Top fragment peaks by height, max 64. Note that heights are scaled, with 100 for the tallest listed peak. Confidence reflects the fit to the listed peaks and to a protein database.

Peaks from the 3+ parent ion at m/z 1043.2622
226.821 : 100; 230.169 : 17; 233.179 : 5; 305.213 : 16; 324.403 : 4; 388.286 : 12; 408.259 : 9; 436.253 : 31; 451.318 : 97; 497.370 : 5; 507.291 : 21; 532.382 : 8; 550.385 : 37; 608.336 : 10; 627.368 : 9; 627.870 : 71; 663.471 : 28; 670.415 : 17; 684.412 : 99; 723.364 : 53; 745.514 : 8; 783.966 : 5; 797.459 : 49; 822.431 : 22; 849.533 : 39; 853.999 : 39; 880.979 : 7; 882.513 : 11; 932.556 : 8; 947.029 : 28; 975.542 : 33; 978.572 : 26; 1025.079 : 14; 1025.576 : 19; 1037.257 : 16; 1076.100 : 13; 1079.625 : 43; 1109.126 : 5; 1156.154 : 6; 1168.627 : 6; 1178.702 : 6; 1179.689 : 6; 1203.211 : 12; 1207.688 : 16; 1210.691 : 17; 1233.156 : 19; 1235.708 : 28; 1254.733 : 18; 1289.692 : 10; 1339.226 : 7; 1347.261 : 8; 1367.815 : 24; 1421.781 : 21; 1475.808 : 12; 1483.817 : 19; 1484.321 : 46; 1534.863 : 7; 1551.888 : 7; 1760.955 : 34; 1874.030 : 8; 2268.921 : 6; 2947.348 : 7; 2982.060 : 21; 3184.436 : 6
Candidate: (tmtpro)-MATDVK(tmtpro)LPELGEGVTEGELVK(tmtpro)
Match probability: 99%
Modifications: a TMTpro tag on the N-terminus, a TMTpro tag on K6 and a TMTpro tag on K21
Elemental formula: C120[13C]21H238N26[15N]6O43S
Calculated monoisotopic mass: 3126.7668 Da
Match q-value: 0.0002
Neutral mass: 3126.765 Da
Peaks accounted for:
mz,ion
305.21,tag ion
408.26,a1
436.25,b1
451.32,y1
507.29,b2
550.39,y2
608.34,b3
627.87,b6 2+
663.47,y3
684.41,b7 2+
723.36,b4
797.46,b9 2+
822.43,b5
849.53,y5
854.00,b10 2+
880.98,y14 2+
882.51,b11 2+
947.03,b12 2+
975.54,b13 2+
978.57,y6
1025.08,b14 2+
1025.58,b14 2+ 13C
1037.26,parent-H2O 3+
1079.63,y7
1168.63,b17 2+
1178.70,y8
1203.21,y17 2+
1233.16,b18 2+
1235.71,y9
1254.73,b6
1289.69,b19 2+
1339.23,b20 2+
1367.82,b7
1421.78,y11
1534.86,y12
1760.96,y14
1874.03,y15

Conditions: Sample: Bdellovibrio bacteriovorus HD100. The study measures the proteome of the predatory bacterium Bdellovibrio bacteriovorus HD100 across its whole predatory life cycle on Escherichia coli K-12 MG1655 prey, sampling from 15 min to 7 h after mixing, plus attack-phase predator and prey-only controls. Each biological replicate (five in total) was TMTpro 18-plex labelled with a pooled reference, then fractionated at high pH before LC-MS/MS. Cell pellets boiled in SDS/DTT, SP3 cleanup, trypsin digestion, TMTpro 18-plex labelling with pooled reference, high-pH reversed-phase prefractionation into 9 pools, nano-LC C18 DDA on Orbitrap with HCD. Digestion of the proteins employed trypsin. Measurements were performed with Orbitrap Fusion Lumos as the instrument.